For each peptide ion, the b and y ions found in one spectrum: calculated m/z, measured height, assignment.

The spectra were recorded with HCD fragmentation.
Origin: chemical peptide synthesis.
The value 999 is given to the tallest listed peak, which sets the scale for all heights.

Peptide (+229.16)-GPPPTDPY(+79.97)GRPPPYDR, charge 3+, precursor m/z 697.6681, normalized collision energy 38
175.119 290 y1+
287.192 160 b1+
290.146 20 y2+
324.161 10 y5++
372.687 20 y6++
384.244 100 b2+
450.738 10 y7++
479.249 40 y8++
550.262 30 y4+
647.315 40 y5+
649.290 999 y10++
674.318 80 b10++
679.398 30 b5+
744.367 260 y6+
794.425 529 b6+
805.854 30 y13++
854.380 30 y14++
902.906 10 y15++
958.943 50 b15++
1297.573 20 y10+

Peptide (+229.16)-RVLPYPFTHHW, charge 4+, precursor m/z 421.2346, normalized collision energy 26
193.639 10 b1++
205.097 30 y1+
240.111 10 y3++
290.635 10 y4++
299.716 250 b3++
342.156 150 y2+
348.242 110 b4++
412.696 40 y6++
429.774 999 b5++
478.300 70 b6++
479.215 50 y3+
493.280 20 b10+++
551.834 90 b7++
580.263 130 y4+
602.358 40 b8++
670.887 50 b9++
727.331 100 y5+
824.384 50 y6+
858.540 20 b5+
1203.709 20 b8+

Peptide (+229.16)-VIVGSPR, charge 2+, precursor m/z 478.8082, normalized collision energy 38
175.119 594 y1+
272.172 319 y2+
329.239 999 b1+
359.204 72 y3+
416.225 217 y4+
442.323 811 b2+
515.294 319 y5+
541.391 405 b3+
598.413 695 b4+
628.378 709 y6+
685.445 652 b5+

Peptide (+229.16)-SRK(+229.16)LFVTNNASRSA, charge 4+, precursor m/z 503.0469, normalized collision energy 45
177.087 269 y2+
237.155 141 b2++
277.525 154 b3+++
315.220 166 b4+++
317.202 64 b1+
333.188 179 y3+
364.243 256 b5+++
397.266 64 b6+++
420.220 999 y4+
430.948 154 b7+++
468.962 410 b8+++
472.326 141 b4++
473.303 205 b2+
491.257 692 y5+
506.977 333 b9+++
545.860 461 b5++
559.666 90 b11+++
595.395 154 b6++
605.300 500 y6+
645.919 166 b7++
702.940 448 b8++
719.343 371 y7+
759.961 141 b9++
820.391 295 y8+
919.459 115 y9+

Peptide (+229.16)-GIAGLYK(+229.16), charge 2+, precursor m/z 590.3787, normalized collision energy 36
287.192 699 b1+
376.276 749 y1+
400.276 789 b2+
471.313 589 b3+
528.334 559 b4+
539.339 739 y2+
641.418 759 b5+
652.423 220 y3+
709.445 739 y4+
780.482 999 y5+
804.482 400 b6+
893.566 200 y6+

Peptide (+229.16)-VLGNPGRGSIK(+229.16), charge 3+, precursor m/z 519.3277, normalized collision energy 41
329.239 689 b1+
376.276 799 y1+
442.323 320 b2+
462.285 150 b7++
472.298 240 y7++
489.360 260 y2+
499.344 420 b3+
529.319 60 y8++
534.312 80 b9++
557.830 160 y9++
576.392 230 y3+
590.854 30 b10++
613.387 999 b4+
614.372 709 y10++
633.413 789 y4+
710.440 40 b5+
767.461 120 b6+
943.589 40 y7+
1114.653 70 y9+
1227.737 120 y10+

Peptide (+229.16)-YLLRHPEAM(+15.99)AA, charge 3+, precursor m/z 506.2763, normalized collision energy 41
161.092 110 y2+
388.255 280 b4++
393.234 110 b1+
456.784 450 b5++
505.311 70 b6++
506.318 140 b2+
569.832 999 b7++
605.351 460 b8++
619.402 100 b3+
678.868 30 b9++
775.503 170 b4+
912.562 30 b5+

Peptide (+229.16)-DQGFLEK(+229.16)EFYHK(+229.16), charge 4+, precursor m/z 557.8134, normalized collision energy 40
257.171 549 y2++
338.703 60 y3++
345.197 200 b1+
376.276 999 y1+
412.237 30 y4++
473.256 170 b2+
476.758 10 y5++
513.335 769 y2+
530.277 739 b3+
638.869 310 b7++
655.387 90 y6++
676.398 240 y3+
677.346 589 b4+
703.390 689 b8++
719.908 100 y7++
776.450 80 y8++
776.924 260 b9++
790.430 170 b5+
823.466 100 y4+
849.985 20 y9++
858.456 60 b10++
878.495 20 y10++
919.472 120 b6+
952.509 40 y5+

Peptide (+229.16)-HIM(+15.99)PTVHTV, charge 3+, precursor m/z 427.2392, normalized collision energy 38
110.071 609 immonium H
118.086 30 y1+
184.118 70 b1++
219.134 100 y2+
240.660 60 b2++
314.178 180 b3++
327.184 10 y6++
356.193 90 y3+
362.704 10 b4++
367.229 999 b1+
413.228 40 b5++
480.313 300 b2+
556.309 10 y5+
627.349 100 b3+
653.362 20 y6+
825.449 10 b5+

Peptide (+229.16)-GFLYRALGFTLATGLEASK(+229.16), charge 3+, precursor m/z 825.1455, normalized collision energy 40
287.192 130 b1+
376.276 999 y1+
417.250 110 y6++
433.758 160 b5++
434.260 210 b2+
463.308 629 y2+
534.345 719 y3+
547.344 230 b3+
627.863 100 b9++
663.387 689 y4+
678.387 500 b10++
710.407 190 b4+
734.929 310 b11++
770.448 270 b12++
776.472 220 y5+
804.464 110 y14++
820.972 180 b13++
833.493 410 y6+
849.482 599 b14++
934.541 340 y7+
970.546 120 b16++
1005.578 280 y8+
1118.662 130 y9+
1355.767 100 b10+

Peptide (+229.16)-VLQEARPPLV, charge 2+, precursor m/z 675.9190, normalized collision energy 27
329.239 779 b1+
425.276 999 y4+
442.323 370 b2+
463.785 599 b6++
512.311 40 b7++
570.381 190 b3+
581.377 50 y5+
617.379 410 b9++
652.414 989 y6+
699.424 899 b4+
770.461 70 b5+
781.457 120 y7+
909.515 460 y8+
926.562 320 b6+
1022.599 420 y9+
1023.615 180 b7+